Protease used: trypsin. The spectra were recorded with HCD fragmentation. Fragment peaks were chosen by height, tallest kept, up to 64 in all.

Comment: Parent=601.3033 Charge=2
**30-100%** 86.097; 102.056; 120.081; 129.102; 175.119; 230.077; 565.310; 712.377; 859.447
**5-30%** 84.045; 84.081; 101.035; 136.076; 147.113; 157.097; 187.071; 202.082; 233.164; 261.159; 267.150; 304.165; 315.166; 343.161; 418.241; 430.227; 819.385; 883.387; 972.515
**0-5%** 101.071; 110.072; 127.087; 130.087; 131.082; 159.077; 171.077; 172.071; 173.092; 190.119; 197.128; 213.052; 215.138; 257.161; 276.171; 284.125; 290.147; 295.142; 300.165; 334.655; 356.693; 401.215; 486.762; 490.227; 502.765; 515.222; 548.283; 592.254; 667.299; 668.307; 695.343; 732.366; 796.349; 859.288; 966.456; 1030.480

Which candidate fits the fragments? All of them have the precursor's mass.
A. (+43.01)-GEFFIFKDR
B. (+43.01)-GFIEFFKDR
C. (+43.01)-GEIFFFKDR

C - (+43.01)-GEIFFFKDR. Number of matched b and y ions: 8 for A, 8 for B and 12 for C.

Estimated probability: 99%
Fragment ions: y(1) (175.119), y(2) (290.147), y(3) (418.241), y(4) (565.310), y(5) (712.377), y(5)++ (356.693), y(6) (859.447), y(6)++ (430.227), b(1) (101.035), b(2) (230.077), b(3) (343.161), b(4) (490.227), y(3)-NH3 (401.215), y(4)-NH3 (548.283), y(5)-NH3 (695.343), a(2) (202.082), a(3) (315.166), internal-IF-CO (233.164), internal-IF (261.159), internal-FF-CO (267.150), internal-FK (276.171), internal-FF (295.142), imm E-H2O (84.045), imm K-NH3 (84.081), imm L/I (86.097), imm E (102.056), imm F (120.081)